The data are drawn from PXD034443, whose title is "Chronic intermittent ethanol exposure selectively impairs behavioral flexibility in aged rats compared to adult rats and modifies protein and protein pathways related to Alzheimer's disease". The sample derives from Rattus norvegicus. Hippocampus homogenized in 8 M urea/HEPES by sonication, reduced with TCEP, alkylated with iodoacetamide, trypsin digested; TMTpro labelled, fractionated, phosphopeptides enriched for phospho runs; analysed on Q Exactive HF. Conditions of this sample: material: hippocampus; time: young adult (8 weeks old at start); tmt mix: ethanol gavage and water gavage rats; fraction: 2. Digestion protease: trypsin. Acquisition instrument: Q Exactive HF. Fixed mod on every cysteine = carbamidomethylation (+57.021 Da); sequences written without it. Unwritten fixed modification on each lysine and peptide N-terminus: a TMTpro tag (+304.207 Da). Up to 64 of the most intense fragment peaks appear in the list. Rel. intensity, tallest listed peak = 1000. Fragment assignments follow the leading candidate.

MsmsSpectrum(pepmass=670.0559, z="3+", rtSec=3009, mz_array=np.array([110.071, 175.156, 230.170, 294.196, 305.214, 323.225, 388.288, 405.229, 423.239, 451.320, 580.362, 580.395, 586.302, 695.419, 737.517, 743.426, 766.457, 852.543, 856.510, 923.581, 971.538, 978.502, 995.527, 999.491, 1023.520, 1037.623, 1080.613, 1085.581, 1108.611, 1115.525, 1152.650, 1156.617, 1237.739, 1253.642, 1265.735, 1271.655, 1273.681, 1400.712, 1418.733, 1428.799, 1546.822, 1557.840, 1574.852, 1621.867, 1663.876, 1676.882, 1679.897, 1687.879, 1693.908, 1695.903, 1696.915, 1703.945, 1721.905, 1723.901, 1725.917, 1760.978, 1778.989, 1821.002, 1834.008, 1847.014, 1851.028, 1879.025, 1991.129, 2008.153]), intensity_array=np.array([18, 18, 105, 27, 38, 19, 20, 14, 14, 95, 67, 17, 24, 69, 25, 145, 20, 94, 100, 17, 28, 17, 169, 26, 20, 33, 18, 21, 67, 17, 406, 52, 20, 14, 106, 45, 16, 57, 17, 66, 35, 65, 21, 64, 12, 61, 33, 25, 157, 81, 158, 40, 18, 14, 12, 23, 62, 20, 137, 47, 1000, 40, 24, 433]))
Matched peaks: 451.320 (y1 +K) | 580.362 (y2 +E) | 743.426 (y3 +Y) | 856.510 (y4 +I) | 971.538 (y5 +D) | 1085.581 (y6 +N) | 1156.617 (y7 +A) | 1271.655 (y8 +D) | 737.517 (b1 +K) | 852.543 (b2 +D) | 923.581 (b3 +A) | 1037.623 (b4 +N) | 1152.650 (b5 +D) | 1265.735 (b6 +I) | 1428.799 (b7 +Y) | 1557.840 (b8 +E) | 1253.642 (y8-H2O) | 1237.739 (a6) | 2008.153 (parent) | 305.214 (tag ion)
Peptide call: KDANDIYEK
Chance of being right: 99%
Mods: only the fixed ones
Chemical formula: C71[13C]21H149N15[15N]6O27
Error: +0.0 ppm
Intensity explained: 39%
Bonds covered: 8 of 8
Organism: Rattus norvegicus
Neutral mass: 2007.146 Da